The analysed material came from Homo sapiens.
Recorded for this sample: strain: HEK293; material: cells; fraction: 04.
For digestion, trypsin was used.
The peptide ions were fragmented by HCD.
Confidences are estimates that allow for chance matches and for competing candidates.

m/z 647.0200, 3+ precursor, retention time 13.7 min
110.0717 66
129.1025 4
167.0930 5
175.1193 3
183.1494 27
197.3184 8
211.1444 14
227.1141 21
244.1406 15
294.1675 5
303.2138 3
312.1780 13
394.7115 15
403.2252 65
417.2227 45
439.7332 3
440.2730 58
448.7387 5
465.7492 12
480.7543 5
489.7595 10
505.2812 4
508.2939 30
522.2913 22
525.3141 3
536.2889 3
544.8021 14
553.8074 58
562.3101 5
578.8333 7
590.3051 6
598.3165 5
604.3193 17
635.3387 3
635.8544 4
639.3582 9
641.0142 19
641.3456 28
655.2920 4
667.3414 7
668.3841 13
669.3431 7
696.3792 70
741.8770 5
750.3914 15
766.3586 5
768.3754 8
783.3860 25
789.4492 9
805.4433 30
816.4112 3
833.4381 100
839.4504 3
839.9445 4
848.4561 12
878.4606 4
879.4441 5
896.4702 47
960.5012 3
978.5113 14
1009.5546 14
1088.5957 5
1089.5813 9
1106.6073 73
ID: SRPLANGHPILNNN(+0.98)HRK
ID confidence: 95%
Alternatives: none in contention
Formula: C82H135N31O24
Error: +4.4 ppm
Share of listed intensity explained: 78%
Bonds covered: 11 of 16
Species: Homo sapiens
Measured neutral mass: 1938.038 Da
Identified fragments: imm. H (110.0717), y1-18 (129.1025), internal PL-28 (183.1494), internal PL (211.1444), b2-17 (227.1141), b2 (244.1406), internal HR (294.1675), y2 (303.2138), b8^2 (417.2227), y3 (440.2730), y7^2 (448.7387), b9^2 (465.7492), y8^2 (505.2812), b10^2 (522.2913), b5 (525.3141), y9^2 (553.8074), b11^2 (578.8333), internal PLANGH (590.3051), b12^2 (635.8544), b6 (639.3582), p-18^3 (641.0142), p-17^3 (641.3456), internal PILNNN(+0.98) (667.3414), a7 (668.3841), y5 (669.3431), b7 (696.3792), b14-17^2 (741.8770), b14^2 (750.3914), y6-17 (766.3586), y6 (783.3860), a8 (805.4433), b8-17 (816.4112), b8 (833.4381), y15-17^2 (839.9445), y15^2 (848.4561), y7-17 (879.4441), y7 (896.4702), y8 (1009.5546), y9-17 (1089.5813), y9 (1106.6073)